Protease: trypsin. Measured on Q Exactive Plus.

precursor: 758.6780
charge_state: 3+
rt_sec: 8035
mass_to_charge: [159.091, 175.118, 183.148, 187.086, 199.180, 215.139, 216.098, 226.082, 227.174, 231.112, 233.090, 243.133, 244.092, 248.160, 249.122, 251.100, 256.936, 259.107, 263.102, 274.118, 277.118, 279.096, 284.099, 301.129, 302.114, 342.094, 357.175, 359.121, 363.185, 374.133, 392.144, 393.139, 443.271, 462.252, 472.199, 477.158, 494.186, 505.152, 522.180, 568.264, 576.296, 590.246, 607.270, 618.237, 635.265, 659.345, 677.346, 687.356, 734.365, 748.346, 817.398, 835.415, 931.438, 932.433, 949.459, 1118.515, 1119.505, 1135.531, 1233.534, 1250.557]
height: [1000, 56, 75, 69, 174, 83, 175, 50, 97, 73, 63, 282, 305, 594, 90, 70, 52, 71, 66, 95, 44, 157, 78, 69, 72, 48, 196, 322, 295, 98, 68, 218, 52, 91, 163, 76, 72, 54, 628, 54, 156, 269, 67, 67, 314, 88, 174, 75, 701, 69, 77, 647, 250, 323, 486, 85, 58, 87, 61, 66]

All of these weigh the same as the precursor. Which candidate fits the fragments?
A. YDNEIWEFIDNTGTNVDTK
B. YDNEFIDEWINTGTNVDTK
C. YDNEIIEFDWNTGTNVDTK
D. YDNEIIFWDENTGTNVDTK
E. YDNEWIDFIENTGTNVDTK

Candidate C: YDNEIIEFDWNTGTNVDTK. The b and y ion matches total 12 for A, 11 for B, 16 for C, 13 for D and 11 for E.

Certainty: very high
What each peak is: 248.160 = y2, 363.185 = y3, 462.252 = y4, 576.296 = y5, 677.346 = y6, 734.365 = y7, 835.415 = y8, 949.459 = y9, 1135.531 = y10, 568.264 = y10(2+), 1250.557 = y11, 279.096 = b2, 393.139 = b3, 522.180 = b4, 635.265 = b5, 748.346 = b6, 817.398 = y8-H2O, 931.438 = y9-H2O, 932.433 = y9-NH3, 1118.515 = y10-NH3, 1233.534 = y11-NH3, 505.152 = b4-NH3, 618.237 = b5-NH3, 251.100 = a2, 494.186 = a4, 607.270 = a5, 199.180 = internal-II-CO, 215.139 = internal-EI-CO, 216.098 = internal-NT, 226.082 = internal-NE-H2O, 227.174 = internal-II, 243.133 = internal-EI, 244.092 = internal-NE, 249.122 = internal-EF-CO, 259.107 = internal-EF-H2O, 263.102 = internal-FD, 274.118 = internal-DW-CO, 277.118 = internal-EF, 301.129 = internal-WN, 302.114 = internal-DW, 357.175 = internal-NEI, 359.121 = internal-DNE, 374.133 = internal-EFD-H2O, 392.144 = internal-EFD, 472.199 = internal-DNEI, 159.091 = immonium W